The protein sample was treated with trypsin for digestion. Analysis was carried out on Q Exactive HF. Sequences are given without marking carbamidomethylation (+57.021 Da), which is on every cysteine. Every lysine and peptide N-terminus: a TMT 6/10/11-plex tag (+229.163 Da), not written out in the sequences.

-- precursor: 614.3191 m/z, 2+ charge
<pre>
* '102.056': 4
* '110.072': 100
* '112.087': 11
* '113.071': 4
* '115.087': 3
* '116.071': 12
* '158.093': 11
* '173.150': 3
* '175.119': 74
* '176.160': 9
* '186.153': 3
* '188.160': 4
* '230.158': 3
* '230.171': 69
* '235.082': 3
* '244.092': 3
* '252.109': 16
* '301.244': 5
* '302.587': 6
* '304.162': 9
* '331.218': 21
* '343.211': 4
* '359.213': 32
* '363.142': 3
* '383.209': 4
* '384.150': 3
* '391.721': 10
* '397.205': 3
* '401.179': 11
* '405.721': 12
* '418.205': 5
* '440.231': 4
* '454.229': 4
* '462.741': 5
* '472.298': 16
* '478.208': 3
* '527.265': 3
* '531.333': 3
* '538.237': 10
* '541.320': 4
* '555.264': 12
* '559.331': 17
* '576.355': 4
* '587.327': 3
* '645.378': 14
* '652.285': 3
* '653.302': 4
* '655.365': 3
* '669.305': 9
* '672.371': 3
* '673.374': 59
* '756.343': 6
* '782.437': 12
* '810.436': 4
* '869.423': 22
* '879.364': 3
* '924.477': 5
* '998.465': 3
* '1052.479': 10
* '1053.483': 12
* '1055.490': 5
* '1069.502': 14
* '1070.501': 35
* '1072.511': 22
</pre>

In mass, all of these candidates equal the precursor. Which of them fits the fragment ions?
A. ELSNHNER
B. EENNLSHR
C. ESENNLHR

(A)
b and y ions matched to peaks: 16 for A, 4 for B and 4 for C.

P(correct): 99%
Ions assigned: [(102.06, "imm(E)"), (110.07, "imm(H)"), (112.09, "imm(R-NH3)"), (158.09, "y1-NH3"), (175.12, "y1"), (230.17, "intact tag"), (244.09, "internal-NE"), (252.11, "internal-NH"), (304.16, "y2"), (331.22, "a1"), (359.21, "b1"), (397.21, "b5-NH3²⁺"), (401.18, "y3-NH3"), (405.72, "b5²⁺"), (418.21, "y3"), (454.23, "b6-NH3²⁺"), (462.74, "b6²⁺"), (472.30, "b2"), (527.27, "b7²⁺"), (531.33, "a3"), (538.24, "y4-NH3"), (541.32, "b3-H2O"), (555.26, "y4"), (559.33, "b3"), (645.38, "a4"), (652.29, "y5-NH3"), (655.37, "b4-H2O"), (669.31, "y5"), (673.37, "b4"), (756.34, "y6"), (782.44, "a5"), (810.44, "b5"), (869.42, "y7"), (924.48, "b6")]